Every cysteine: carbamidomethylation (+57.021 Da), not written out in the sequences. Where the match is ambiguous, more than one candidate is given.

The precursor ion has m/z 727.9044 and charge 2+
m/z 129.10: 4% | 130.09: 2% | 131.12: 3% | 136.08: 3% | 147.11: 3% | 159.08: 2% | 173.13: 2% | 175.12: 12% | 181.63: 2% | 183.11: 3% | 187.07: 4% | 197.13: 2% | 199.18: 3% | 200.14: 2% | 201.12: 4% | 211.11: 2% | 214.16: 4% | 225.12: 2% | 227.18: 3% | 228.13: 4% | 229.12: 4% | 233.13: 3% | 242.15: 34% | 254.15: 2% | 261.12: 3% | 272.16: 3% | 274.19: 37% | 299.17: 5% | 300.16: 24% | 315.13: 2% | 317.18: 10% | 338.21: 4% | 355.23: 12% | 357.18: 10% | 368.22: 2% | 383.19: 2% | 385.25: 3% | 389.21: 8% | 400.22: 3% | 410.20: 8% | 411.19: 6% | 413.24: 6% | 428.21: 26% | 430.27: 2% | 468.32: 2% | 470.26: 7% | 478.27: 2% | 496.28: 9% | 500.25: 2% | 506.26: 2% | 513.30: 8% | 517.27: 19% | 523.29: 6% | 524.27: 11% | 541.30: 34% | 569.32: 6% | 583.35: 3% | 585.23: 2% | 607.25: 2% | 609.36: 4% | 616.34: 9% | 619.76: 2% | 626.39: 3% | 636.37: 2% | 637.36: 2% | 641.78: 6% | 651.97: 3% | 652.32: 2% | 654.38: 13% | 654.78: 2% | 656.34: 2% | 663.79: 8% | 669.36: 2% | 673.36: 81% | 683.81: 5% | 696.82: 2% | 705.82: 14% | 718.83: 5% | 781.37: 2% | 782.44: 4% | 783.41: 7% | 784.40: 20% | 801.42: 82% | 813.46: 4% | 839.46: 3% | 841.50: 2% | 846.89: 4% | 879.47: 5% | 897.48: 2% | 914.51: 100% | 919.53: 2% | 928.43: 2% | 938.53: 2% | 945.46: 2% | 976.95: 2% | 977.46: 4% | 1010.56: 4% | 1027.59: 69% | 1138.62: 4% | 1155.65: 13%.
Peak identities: 159.08 = a2+, 175.12 = y1+, 187.07 = b2+, 199.18 = internal-LL-CO, 200.14 = internal-VQ-CO, 201.12 = internal-DL-CO, 214.16 = internal-LQ-CO, 227.18 = internal-LL, 228.13 = internal-VQ, 229.12 = internal-DL, 242.15 = internal-LQ, 272.16 = a3+, 274.19 = y2+, 299.17 = internal-LQG, 300.16 = b3+, 355.23 = internal-LQL, 357.18 = internal-DLQ, 389.21 = y3+, 400.22 = a4+, 410.20 = b4-H2O+, 411.19 = b4-NH3+, 428.21 = b4+, 468.32 = internal-LQLL, 470.26 = internal-DLQL, 500.25 = y4-NH3+, 513.30 = a5+, 517.27 = y4+, 523.29 = b5-H2O+, 524.27 = b5-NH3+, 541.30 = b5+, 569.32 = y10-H2O++, 616.34 = y5+, 626.39 = a6+, 636.37 = b6-H2O+, 637.36 = b6-NH3+, 654.38 = b6+, 656.34 = y6-NH3+, 673.36 = y6+, 782.44 = b7+, 783.41 = y7-H2O+, 784.40 = y7-NH3+, 801.42 = y7+, 839.46 = b8+, 897.48 = y8-NH3+, 914.51 = y8+, 938.53 = b9+, 1010.56 = y9-NH3+, 1027.59 = y9+, 1138.62 = y10-NH3+, 1155.65 = y10+
Interpretation: ADLQLLQGVQDVR (prob. 0.99)
Calculated monoisotopic mass: 1453.7889 Da | Explained intensity: 81% | Backbone bonds with an ion: 11 of 12 | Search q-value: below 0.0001 | Residues the ladder does not order: A1-D2

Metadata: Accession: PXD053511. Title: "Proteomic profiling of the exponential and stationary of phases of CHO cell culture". The biological material was derived from Cricetulus griseus. Conditions of this sample: strain: CHO-K1GS (non-antibody producing); material: cell pellet; medium: CD FortiCHO with 4 mM L-glutamine; treatment: cycloheximide before harvest; dose: 100 µg/ml for 5 min; time: 96 h (exponential phase). Cleavage enzyme: trypsin. MS/MS on Orbitrap Eclipse, fragmentation by HCD.